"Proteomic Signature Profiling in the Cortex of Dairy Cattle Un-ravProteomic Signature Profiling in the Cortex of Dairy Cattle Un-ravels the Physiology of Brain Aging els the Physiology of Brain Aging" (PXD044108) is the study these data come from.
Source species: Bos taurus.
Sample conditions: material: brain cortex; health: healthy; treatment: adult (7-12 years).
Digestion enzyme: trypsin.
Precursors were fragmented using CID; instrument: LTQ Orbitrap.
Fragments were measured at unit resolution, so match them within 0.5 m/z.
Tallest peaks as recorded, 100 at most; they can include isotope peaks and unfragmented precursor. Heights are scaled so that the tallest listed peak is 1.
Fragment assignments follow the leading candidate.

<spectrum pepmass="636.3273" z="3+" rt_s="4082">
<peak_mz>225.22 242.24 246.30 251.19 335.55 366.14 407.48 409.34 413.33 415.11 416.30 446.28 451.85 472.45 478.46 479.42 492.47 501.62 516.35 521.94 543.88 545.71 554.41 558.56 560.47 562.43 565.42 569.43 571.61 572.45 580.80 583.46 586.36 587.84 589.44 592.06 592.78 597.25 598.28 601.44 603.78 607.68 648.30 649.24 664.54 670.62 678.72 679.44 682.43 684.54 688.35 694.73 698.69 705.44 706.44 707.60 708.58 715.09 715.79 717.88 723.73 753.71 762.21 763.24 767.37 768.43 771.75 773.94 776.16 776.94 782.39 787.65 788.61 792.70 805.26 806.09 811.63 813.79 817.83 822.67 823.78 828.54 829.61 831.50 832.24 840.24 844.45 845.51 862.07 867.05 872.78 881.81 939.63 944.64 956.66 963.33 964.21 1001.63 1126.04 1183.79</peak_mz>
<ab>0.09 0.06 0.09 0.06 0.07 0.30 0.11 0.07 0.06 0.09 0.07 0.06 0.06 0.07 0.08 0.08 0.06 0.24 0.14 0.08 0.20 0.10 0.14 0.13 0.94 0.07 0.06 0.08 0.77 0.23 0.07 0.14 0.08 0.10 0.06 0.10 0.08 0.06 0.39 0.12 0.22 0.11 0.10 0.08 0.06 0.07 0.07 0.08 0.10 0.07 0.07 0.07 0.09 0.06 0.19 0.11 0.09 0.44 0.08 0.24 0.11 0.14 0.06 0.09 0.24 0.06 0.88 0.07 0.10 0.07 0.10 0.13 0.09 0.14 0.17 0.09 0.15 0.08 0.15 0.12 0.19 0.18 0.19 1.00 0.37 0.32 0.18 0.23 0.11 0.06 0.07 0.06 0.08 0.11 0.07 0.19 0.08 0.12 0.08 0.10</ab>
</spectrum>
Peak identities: y_2 +VK = 246.30; y_8 = 963.33; y_10²⁺ +HI = 607.68; y_12²⁺ +QS = 715.09; y_13²⁺ +I = 771.75; y_14²⁺ +H = 840.24; y_14³⁺ = 560.47; y_15³⁺ +L = 598.28; b_3 +DLH = 366.14; b_8 = 944.64; b_9²⁺ +S = 516.35; b_10²⁺ +E = 580.80; b_13²⁺ +TRD = 767.37; b_15³⁺ +EV = 587.84; b_14²⁺ or b_7 = 831.50; y_8 13C = 964.21
Rank 1: DLHIQSHISETRDEVK (secure, 99%)
Formula: C80H131N25O29; Theoretical neutral mass: 1905.9545 Da; Error: +2.9 ppm; Share of listed intensity explained: 36%; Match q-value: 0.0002; Source protein: Guanine deaminase (GDA, A0AAA9S969); Species: Bos taurus; Observed mass: 1905.960 Da